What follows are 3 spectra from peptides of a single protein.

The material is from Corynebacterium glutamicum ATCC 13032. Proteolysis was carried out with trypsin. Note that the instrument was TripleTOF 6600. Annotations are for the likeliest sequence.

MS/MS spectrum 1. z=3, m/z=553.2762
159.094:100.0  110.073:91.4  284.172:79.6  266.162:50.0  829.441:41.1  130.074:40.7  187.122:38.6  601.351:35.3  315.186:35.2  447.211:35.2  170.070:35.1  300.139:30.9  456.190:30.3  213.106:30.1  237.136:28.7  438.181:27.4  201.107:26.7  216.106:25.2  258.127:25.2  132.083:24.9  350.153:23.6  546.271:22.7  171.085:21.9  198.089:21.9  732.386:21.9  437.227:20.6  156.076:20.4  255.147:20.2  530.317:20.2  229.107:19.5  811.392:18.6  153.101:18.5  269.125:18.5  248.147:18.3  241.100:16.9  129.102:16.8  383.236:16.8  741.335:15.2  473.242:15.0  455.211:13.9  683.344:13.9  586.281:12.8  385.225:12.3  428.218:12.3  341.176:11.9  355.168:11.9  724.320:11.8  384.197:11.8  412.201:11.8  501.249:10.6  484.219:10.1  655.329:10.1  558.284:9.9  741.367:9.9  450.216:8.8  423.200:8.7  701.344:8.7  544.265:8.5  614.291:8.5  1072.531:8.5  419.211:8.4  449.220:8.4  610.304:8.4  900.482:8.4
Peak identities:
* 284.172 = y2
* 383.236 = y3
* 530.317 = y4
* 601.351 = y5
* 732.386 = y6
* 829.441 = y7
* 900.482 = y8
* 1072.531 = y10
* 258.127 = b2
* 129.102 = y1-H2O
* 266.162 = y2-H2O
* 455.211 = b4-H2O
* 456.190 = b4-NH3
* 741.335 = b7-NH3
* 811.392 = b8-H2O
* 300.139 = internal APM
* 350.153 = internal MAF
* 447.211 = internal PMAF
* 110.073 = imm(H)
* 159.094 = imm(W)
Likeliest peptide: WANTLGDAPMAFVHK 0.99

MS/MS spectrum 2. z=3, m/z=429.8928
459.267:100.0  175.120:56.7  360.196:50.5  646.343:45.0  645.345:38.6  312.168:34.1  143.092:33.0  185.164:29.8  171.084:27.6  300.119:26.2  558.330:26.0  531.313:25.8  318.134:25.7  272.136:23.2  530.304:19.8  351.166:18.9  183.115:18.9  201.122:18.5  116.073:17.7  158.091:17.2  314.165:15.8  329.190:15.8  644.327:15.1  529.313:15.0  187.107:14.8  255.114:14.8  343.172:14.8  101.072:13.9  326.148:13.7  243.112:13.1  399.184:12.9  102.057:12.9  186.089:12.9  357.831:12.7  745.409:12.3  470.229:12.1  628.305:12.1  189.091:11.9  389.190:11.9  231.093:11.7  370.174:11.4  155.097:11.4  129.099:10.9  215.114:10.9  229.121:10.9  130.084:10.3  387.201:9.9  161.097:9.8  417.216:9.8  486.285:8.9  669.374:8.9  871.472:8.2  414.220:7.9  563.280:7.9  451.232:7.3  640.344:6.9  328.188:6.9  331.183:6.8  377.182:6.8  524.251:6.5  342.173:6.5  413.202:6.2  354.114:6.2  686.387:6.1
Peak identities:
* 175.120 = y1
* 360.196 = y3
* 459.267 = y4
* 558.330 = y5
* 686.387 = y6
* 871.472 = y8
* 318.134 = b3
* 158.091 = y1-NH3
* 272.136 = y2-NH3
* 343.172 = y3-NH3
* 669.374 = y6-NH3
* 300.119 = b3-H2O
* 399.184 = b4-H2O
* 470.229 = b5-H2O
* 101.072 = imm(Q)
Likeliest peptide: STEVANQVVANR 0.99

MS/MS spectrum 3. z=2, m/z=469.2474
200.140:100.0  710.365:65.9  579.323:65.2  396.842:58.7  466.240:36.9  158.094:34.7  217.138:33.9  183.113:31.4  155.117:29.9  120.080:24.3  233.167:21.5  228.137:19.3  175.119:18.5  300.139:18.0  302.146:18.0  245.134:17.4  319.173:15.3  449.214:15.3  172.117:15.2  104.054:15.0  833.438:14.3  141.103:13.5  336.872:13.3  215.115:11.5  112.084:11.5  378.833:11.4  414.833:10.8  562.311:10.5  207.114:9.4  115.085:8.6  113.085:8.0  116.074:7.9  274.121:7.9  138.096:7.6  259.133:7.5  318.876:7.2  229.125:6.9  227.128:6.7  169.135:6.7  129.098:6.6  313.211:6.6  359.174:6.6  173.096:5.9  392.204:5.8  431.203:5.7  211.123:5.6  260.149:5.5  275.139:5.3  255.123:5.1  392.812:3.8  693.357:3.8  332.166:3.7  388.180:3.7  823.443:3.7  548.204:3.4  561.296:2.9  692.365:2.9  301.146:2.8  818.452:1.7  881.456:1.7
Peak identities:
* 175.119 = y1
* 319.173 = y3
* 466.240 = y4
* 579.323 = y5
* 710.365 = y6
* 823.443 = y7
* 228.137 = b2
* 359.174 = b3
* 158.094 = y1-NH3
* 215.115 = y2-NH3
* 302.146 = y3-NH3
* 449.214 = y4-NH3
* 692.365 = y6-H2O
* 200.140 = a2
* 217.138 = internal LM-CO
* 245.134 = internal LM
* 104.054 = imm(M)
* 120.080 = imm(F)
Likeliest peptide: NLMLFSGR 0.99

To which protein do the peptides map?
Ribose-phosphate pyrophosphokinase (prs, Q8NRU9).

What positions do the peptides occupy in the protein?
NLMLFSGR (11-18), WANTLGDAPMAFVHK (188-202), STEVANQVVANR (205-216).

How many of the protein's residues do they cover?
11% of the sequence (35 out of 325 residues).